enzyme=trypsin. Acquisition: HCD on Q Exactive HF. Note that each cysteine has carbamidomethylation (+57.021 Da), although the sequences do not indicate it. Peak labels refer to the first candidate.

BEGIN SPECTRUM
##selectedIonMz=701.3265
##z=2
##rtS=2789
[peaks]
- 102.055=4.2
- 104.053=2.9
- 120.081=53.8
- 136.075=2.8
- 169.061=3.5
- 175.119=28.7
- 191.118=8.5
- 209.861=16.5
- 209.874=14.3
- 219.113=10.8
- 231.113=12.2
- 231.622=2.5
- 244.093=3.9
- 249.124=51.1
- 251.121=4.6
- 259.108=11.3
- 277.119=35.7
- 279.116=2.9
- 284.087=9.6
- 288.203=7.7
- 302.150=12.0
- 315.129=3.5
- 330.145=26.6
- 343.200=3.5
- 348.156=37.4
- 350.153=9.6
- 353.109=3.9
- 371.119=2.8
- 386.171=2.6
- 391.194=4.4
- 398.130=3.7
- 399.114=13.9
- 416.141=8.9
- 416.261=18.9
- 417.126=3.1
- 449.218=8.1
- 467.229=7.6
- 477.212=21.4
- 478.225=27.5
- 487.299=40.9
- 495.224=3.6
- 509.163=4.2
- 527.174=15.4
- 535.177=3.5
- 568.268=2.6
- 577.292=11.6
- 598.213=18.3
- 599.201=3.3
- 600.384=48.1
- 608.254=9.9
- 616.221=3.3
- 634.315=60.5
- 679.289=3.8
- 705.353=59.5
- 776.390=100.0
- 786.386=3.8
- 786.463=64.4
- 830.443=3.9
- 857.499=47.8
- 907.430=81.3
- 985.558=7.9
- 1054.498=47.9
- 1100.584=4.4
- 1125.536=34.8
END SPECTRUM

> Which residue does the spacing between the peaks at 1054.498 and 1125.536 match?
The difference is 71.038, which corresponds to alanine (A), residue mass 71.037.

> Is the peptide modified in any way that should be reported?
No modifications to list.

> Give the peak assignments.
175.119 y1, 391.194 y3, 478.225 y4, 577.292 y5, 634.315 y6, 705.353 y7, 776.390 y8, 907.430 y9, 1054.498 y10, 1125.536 y11, 277.119 b2, 348.156 b3, 495.224 b4, 259.108 b2-H2O, 330.145 b3-H2O, 477.212 b4-H2O, 608.254 b5-H2O, 679.289 b6-H2O, 102.055 a1, 249.124 a2, 467.229 a4, 191.118 int. FA-CO, 219.113 int. FA, 251.121 int. FM-CO, 279.116 int. FM, 350.153 int. AFM, 104.053 imm M, 120.081 imm F

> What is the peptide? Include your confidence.
EFAFMAAGVSSER
Reliability: almost certain
Probably co-isolated: EGDDQAWLAQIR, 2+, precursor 701.34. Ions: 288.203 y2, 416.261 y3, 417.126 b4, 487.299 y4, 600.384 y5, 616.221 b6, 786.463 y6, 857.499 y7, 985.558 y8, 1100.584 y9